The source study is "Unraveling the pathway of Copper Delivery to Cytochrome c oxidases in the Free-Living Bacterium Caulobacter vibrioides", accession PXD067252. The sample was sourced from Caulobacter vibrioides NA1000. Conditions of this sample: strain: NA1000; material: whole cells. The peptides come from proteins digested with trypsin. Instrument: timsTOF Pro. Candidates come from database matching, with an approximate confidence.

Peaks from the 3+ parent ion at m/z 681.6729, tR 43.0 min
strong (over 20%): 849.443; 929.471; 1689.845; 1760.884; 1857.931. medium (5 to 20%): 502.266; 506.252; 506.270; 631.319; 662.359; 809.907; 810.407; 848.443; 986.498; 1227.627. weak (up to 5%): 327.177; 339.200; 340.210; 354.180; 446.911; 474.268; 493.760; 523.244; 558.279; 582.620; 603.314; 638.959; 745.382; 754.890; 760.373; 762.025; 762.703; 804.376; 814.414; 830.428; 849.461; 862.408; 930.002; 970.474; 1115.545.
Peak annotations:
- 506.27: y4
- 662.36: y6 +GV
- 848.44: y7 +W
- 1227.63: y10 +LEH
- 760.37: y12 2+ +YE
- 809.91: y13 2+ +V
- 1689.85: y14 +A
- 1760.88: y15 +A
- 1857.93: y16 +P
- 354.18: b4
- 929.47: b9
- 830.43: y7-H2O
- 502.27: int. PAAVY
- 810.41: y13 2+ iso1
Candidate: NAPAAVYELEHWGVPFSR
Certainty: 0.99
Other candidates: none found
Modifications: none; Intensity explained: 73%; Bonds covered: 10 of 17; Organism: Caulobacter vibrioides; Precursor neutral mass: 2041.997 Da